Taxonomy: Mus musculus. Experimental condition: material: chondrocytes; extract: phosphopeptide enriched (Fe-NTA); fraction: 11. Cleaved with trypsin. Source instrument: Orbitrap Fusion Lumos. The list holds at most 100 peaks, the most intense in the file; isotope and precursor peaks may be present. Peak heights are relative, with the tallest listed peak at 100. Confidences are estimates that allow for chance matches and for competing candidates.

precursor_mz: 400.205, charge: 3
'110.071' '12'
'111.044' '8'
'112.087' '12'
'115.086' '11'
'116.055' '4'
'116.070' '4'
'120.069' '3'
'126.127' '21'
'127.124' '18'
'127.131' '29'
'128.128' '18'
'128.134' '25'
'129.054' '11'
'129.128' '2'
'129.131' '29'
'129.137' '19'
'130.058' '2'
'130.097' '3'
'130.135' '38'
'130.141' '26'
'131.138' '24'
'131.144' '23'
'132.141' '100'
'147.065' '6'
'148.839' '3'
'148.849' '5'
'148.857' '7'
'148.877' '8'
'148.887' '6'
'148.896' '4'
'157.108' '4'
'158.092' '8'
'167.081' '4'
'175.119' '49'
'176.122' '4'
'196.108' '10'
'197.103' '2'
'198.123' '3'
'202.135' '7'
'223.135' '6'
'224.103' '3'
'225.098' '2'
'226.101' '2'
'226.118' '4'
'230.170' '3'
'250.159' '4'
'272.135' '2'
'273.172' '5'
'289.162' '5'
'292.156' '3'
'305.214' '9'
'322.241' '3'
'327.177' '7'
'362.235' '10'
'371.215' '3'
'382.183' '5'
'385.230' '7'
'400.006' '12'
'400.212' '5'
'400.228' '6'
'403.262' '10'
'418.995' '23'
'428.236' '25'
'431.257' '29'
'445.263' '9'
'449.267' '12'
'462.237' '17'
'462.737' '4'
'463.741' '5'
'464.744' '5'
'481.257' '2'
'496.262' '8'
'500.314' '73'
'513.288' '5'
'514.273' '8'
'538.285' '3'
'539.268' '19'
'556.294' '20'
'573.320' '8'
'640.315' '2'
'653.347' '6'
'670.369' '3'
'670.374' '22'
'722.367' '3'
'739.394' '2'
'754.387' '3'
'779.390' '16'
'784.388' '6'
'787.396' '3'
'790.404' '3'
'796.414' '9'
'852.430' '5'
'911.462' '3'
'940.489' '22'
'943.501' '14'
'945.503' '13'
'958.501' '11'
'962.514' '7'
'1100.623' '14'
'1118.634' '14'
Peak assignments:
175.12 y1
445.26 y4
223.14 y4^2+
573.32 y5
670.37 y6
362.24 b1
157.11 y1-H2O
158.09 y1-NH3
371.22 y3-NH3
428.24 y4-NH3
556.29 y5-NH3
653.35 y6-NH3
327.18 y6-NH3^2+
739.39 y7-H3PO4
431.26 b2-H3PO4
496.26 PQGGR internal
112.09 Imm-R-NH3
305.21 cleaved tag
126.13 reporter ion
127.12 reporter ion
127.13 reporter ion
128.13 reporter ion
128.13 reporter ion
129.13 reporter ion
129.13 reporter ion
129.14 reporter ion
130.14 reporter ion
130.14 reporter ion
131.14 reporter ion
131.14 reporter ion
132.14 reporter ion
176.12 y1 isotope
Proposed peptide: [TMTpro]-GS[Phospho]PQGGRR - 99%
Mods: a TMTpro tag on the N-terminus and phosphorylation on S2
Explained intensity: 54%
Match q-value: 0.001
Protein: F-actin-uncapping protein LRRC16A (Carmil1, Q6EDY6)
Protein's organism: Mus musculus
Precursor neutral mass: 1197.593 Da
Order not fixed by the main ion series: G5-R7